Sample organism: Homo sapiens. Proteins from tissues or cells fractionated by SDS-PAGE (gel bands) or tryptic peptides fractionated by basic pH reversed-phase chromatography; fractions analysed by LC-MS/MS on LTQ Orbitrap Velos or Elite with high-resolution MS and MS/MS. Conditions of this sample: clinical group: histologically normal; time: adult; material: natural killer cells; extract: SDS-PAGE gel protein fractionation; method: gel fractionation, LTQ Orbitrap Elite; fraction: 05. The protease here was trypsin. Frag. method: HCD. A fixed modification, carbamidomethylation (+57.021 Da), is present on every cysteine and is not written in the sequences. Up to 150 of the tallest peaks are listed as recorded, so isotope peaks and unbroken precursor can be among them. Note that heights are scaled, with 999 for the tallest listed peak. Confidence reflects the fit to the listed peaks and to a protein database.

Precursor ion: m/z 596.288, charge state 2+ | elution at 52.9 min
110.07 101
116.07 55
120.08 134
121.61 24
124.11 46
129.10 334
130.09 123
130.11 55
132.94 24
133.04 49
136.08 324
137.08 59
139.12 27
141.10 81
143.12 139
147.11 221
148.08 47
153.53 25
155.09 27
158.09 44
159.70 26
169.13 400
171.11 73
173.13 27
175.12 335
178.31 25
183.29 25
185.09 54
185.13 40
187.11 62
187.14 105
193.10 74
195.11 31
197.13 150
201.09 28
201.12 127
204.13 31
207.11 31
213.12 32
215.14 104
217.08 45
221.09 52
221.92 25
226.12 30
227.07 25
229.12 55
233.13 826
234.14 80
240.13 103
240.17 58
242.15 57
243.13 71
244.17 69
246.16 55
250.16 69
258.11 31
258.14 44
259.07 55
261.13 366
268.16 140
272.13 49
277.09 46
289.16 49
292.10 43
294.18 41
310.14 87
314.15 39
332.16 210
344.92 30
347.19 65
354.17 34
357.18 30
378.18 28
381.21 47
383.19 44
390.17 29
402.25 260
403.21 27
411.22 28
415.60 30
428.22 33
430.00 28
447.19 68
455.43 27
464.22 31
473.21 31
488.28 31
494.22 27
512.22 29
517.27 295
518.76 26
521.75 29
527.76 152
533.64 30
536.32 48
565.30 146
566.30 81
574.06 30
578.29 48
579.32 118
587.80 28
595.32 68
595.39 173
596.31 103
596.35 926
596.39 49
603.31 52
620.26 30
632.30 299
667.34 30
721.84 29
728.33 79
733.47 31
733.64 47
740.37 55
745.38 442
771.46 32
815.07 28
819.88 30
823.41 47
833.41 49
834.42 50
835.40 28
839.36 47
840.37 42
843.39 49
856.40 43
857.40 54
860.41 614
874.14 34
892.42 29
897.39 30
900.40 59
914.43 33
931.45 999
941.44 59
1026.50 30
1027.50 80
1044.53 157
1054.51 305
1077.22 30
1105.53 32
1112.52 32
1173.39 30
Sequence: M(ox)LADLDDLNR, probability 99%
Calculated mass: 1190.5601 Da
Observed mass: 1190.561 Da
Marked peaks: 158.09 y1-NH3, 175.12 y1, 185.13 internal LA, 197.13 b2-CH4SO, 201.12 internal DL-CO, 229.12 internal DL, 233.13 a2, 261.13 b2, 268.16 b3-CH4SO, 272.13 y2-NH3, 289.16 y2, 314.15 b3-H2O, 332.16 b3, 383.19 b4-CH4SO, 402.25 y3, 447.19 b4, 517.27 y4, 632.30 y5, 745.38 y6, 843.39 y7-NH3, 860.41 y7, 931.45 y8, 1027.50 y9-NH3, 1044.53 y9